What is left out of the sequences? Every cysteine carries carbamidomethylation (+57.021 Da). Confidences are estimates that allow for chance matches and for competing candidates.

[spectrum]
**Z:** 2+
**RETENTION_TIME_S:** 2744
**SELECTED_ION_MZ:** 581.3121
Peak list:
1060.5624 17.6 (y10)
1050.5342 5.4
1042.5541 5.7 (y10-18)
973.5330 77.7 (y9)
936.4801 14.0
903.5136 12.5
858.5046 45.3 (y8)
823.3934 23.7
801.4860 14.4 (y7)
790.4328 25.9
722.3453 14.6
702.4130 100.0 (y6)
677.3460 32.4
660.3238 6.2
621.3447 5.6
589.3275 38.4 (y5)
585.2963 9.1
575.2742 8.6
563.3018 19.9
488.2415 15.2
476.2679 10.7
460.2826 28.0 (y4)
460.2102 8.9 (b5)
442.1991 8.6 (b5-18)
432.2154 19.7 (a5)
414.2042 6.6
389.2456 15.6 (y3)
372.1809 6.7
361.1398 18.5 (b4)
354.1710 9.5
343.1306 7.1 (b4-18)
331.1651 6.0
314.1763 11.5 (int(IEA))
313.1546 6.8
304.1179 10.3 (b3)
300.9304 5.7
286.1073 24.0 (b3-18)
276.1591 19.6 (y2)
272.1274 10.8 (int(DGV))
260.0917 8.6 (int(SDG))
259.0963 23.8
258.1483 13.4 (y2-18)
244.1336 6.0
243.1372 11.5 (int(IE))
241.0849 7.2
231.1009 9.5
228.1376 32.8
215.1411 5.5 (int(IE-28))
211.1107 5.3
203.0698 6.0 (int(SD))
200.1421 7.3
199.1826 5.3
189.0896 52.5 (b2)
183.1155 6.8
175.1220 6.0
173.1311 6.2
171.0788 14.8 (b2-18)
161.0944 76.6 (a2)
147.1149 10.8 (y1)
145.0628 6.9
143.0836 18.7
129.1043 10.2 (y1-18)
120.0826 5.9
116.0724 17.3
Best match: TSDGVIEALEK (prob. 99%)
Modifications: none; Calculated mass: 1160.5925 Da; Matched intensity: 63%; Bonds covered: 10 of 10; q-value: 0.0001; Source protein: Gamma-glutamyl-gamma-aminobutyrate hydrolase (BTBSAS_10167, A0A1D2KN93); Observed mass: 1160.610 Da; Order not fixed by the main ion series: none

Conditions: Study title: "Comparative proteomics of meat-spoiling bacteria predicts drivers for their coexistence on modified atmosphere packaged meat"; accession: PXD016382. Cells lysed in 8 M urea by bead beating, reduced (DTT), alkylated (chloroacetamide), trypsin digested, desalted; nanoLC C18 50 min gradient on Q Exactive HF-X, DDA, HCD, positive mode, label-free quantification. Recorded for this sample: material: bacterial cells; medium: meat simulation medium; time: exponential growth phase. The enzyme used for digestion was trypsin. Instrument and fragmentation method: Q Exactive HF-X, HCD.